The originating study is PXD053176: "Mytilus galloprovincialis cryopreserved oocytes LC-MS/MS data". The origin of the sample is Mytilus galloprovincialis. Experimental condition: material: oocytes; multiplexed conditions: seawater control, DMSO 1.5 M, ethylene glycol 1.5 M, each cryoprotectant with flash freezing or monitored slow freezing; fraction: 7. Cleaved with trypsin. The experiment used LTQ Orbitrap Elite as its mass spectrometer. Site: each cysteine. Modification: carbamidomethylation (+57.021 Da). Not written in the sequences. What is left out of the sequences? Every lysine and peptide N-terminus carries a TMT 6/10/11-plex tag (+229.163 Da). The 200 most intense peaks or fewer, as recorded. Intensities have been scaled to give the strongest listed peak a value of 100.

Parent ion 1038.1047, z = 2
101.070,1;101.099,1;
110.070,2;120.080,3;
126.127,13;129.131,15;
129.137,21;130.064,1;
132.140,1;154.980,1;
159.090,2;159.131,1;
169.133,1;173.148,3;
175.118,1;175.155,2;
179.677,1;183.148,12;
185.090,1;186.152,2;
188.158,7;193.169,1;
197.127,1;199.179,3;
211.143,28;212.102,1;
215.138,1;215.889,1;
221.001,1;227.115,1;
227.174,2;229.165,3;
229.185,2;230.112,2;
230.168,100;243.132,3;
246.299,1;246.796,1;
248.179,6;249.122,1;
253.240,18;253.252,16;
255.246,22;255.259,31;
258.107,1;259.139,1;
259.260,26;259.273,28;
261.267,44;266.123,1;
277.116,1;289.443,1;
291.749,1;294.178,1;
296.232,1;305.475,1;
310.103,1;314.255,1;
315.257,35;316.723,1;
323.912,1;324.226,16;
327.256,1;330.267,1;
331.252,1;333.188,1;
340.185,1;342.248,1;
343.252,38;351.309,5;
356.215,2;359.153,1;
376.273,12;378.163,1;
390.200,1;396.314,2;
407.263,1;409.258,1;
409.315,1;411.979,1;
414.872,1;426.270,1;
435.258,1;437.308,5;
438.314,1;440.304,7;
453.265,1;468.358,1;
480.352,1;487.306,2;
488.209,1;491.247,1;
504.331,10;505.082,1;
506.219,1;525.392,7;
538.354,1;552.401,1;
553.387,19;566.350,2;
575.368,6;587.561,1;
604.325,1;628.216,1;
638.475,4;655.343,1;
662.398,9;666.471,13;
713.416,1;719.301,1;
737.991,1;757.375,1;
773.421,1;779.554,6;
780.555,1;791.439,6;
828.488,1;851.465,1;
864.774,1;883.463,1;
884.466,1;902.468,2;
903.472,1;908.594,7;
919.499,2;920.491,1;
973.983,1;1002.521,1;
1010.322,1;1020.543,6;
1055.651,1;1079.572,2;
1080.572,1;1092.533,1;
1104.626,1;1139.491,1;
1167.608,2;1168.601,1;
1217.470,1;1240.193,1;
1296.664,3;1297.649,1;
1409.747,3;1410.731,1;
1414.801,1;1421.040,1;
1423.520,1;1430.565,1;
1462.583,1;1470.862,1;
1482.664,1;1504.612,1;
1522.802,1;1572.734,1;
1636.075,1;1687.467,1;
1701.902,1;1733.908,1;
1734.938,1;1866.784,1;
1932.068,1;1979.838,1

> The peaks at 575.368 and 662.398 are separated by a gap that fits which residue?
A residue mass of 87.032, that of serine (S), matches the observed gap of 87.030.

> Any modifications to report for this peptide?
Negative.

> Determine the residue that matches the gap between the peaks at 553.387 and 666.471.
It works out to 113.084, which fits leucine or isoleucine (L/I) (residue mass 113.084).

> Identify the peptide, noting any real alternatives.
LPLIIEFTQESAQK
Conf.: 0.99

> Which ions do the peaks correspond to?
immonium Q at 101.070 | immonium F at 120.080 | reporter ion at 126.127 | reporter ion at 129.131 | reporter ion at 129.137 | tag ion at 230.168 | a1 at 315.257 | int(PLI) at 324.226 | b1 at 343.252 | int(IIE) at 356.215 | int(TQE) at 359.153 | y1 at 376.273 | int(EFT) at 378.163 | int(IEF) at 390.200 | int(PLII) at 437.308 | int(PLII) isotope at 438.314 | b2 at 440.304 | y2-NH3 at 487.306 | int(IEFT) at 491.247 | y2 at 504.331 | int(EFTQ) at 506.219 | a3 at 525.392 | b3 at 553.387 | int(PLIIE) at 566.350 | y3 at 575.368 | a4 at 638.475 | y4 at 662.398 | b4 at 666.471 | int(PLIIEF) at 713.416 | b5 at 779.554 | b5 isotope at 780.555 | y5 at 791.439 | y6-NH3 at 902.468 | y6-NH3 isotope at 903.472 | b6 at 908.594 | y6 at 919.499 | y7 at 1020.543 | y8 at 1167.608 | y8 isotope at 1168.601 | y9 at 1296.664 | y10 at 1409.747

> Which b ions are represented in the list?
b1, b2, b3, b4, b5 and b6.

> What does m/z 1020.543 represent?
At m/z 1020.543 the ion is y7, which denotes the last 7 residues (TQESAQK), charge 1+.

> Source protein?
Protein disulfide-isomerase (MGAL_10B011470, A0A8B6EJ02), residues 230 to 243; number of other genes with the same peptide: 1.

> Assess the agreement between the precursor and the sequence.
Against the calculated m/z of 1038.1113, the error is -6.3 ppm.